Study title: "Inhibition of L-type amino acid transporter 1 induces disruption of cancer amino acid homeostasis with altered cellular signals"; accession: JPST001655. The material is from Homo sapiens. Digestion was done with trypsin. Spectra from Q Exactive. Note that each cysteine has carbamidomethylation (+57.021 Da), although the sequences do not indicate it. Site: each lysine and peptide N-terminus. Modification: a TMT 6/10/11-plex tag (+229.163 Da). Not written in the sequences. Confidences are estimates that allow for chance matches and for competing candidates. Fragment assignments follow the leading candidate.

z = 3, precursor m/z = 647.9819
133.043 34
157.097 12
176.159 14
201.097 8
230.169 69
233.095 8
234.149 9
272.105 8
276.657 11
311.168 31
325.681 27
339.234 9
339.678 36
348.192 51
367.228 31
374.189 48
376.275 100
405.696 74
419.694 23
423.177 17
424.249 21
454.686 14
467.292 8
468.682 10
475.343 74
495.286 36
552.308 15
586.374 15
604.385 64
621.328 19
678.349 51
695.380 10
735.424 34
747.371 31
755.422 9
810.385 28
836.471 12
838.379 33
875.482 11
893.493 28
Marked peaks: y1 +K (376.275), y2 +V (475.343), y3 +E (604.385), y4 +M (735.424), y5 +T (836.471), y6 +G (893.493), b1 +H (367.228), b2 +G (424.249), b3 +A (495.286), b4 +G (552.308), b4++ (276.657), b7++ +S[+79.9663]GC (468.682), y3-H2O (586.374), y6-H2O (875.482), b5-H3PO4 (621.328), b5-H3PO4++ (311.168), b6-H3PO4 (678.349), b6-H3PO4++ (339.678), b7-H3PO4 (838.379), b7-H3PO4++ (419.694), a1 (339.234), a3 (467.292), int. TM (233.095), C(cam) immonium (133.043), whole tag (230.169)
Rank 1: HGAGS[+79.9663]GCLGTMEVK
Estimated confidence: almost certain, 99%
Chemical formula: C72[13C]8H135N20[15N]2O27PS2 | Calculated mass: 1940.9255 Da | Matched intensity: 68% | Bonds covered: 11 of 13 | Order not fixed by the main ion series: S5-C7